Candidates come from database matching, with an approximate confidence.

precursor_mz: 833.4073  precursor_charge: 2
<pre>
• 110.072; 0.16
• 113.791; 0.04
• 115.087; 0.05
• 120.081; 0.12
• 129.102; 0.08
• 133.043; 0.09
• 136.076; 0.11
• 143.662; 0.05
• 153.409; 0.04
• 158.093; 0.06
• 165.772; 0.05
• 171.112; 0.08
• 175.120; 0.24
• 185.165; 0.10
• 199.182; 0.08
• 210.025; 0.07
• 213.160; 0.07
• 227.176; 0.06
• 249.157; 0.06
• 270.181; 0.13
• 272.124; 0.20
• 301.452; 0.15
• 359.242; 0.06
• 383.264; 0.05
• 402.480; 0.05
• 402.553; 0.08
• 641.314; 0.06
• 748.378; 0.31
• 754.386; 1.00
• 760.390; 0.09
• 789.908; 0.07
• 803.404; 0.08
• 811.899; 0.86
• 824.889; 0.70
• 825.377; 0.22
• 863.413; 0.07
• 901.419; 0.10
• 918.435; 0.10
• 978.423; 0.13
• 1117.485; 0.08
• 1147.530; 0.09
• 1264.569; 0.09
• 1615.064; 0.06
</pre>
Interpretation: (carb)-DLLFRDDTQC(cam)LAR
Confidence: 80%
Matched peaks:
120.08  Imm-F
133.04  Imm-C(cam)
158.09  y1-NH3+
175.12  y1+
199.18  int LL-CO
227.18  int LL
272.12  b2+
359.24  y3+
641.31  y10++
748.38  y6+
754.39  y12++
803.40  b6+
824.89  precursor-NH3++
863.41  y7+
901.42  b7-NH3+
918.44  b7+
978.42  y8+
1117.49  y9-NH3+
1147.53  b9+
1264.57  y10-NH3+

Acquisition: Source species: Sus scrofa domesticus. The sample was digested using trypsin. Recorded with HCD fragmentation (instrument: Q Exactive HF).